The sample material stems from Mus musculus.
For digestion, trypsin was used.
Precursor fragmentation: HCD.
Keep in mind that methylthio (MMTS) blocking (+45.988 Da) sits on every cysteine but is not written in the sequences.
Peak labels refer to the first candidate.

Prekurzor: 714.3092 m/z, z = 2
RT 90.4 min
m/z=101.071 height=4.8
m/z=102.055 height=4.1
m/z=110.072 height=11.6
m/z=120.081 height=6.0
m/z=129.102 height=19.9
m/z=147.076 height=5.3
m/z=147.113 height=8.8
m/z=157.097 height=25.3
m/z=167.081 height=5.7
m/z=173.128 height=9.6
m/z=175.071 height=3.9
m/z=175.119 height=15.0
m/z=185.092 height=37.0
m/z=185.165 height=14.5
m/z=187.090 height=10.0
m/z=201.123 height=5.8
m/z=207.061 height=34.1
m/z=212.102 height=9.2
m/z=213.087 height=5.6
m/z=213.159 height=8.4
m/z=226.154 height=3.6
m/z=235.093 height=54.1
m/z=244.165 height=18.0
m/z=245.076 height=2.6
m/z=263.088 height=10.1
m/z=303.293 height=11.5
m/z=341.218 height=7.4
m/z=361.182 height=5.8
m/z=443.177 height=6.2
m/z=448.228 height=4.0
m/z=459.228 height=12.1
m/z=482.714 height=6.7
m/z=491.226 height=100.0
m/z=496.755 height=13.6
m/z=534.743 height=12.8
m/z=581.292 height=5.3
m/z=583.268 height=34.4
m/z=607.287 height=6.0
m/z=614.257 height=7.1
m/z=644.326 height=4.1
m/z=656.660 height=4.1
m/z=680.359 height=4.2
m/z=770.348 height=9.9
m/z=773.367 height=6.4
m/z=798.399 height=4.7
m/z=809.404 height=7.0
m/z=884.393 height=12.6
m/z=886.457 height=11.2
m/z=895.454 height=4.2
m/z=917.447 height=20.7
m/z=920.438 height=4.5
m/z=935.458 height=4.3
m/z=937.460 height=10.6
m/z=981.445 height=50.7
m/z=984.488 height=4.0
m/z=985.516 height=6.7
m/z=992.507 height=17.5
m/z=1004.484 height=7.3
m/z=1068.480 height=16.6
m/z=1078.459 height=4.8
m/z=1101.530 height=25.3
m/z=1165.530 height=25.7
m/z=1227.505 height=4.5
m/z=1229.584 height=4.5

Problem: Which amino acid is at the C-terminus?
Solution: Arginine, R.

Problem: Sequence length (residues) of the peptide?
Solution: The peptide has 12 residues.

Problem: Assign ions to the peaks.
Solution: 175.119 is y1+, 361.182 is y3+, 607.287 is y5+, 770.348 is y6+, 884.393 is y7+, 981.445 is y8+, 491.226 is y8++, 1068.480 is y9+, 534.743 is y9++, 1165.530 is y10+, 583.268 is y10++, 263.088 is b2+, 917.447 is y8-CH4SO+, 459.228 is y8-CH4SO++, 482.714 is y8-NH3++, 1004.484 is y9-CH4SO+, 1101.530 is y10-CH4SO+, 245.076 is b2-H2O+, 235.093 is a2+, 157.097 is int PS-CO, 167.081 is int PS-H2O, 185.092 is int PS, 212.102 is int PN

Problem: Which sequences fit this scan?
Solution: CLPSPNYM[Oxidation]VADR (confident)

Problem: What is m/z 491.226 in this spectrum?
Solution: You are looking at y8++ at m/z 491.226, which corresponds to the last 8 residues (PNYMVADR), charge 2+.

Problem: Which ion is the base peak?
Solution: The annotation at m/z 491.226 is y8++, which stands for the last 8 residues (PNYMVADR), charge 2+.

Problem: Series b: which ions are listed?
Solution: b2.

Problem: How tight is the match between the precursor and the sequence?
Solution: theoretical_mz=714.3094; error=-0.3 ppm.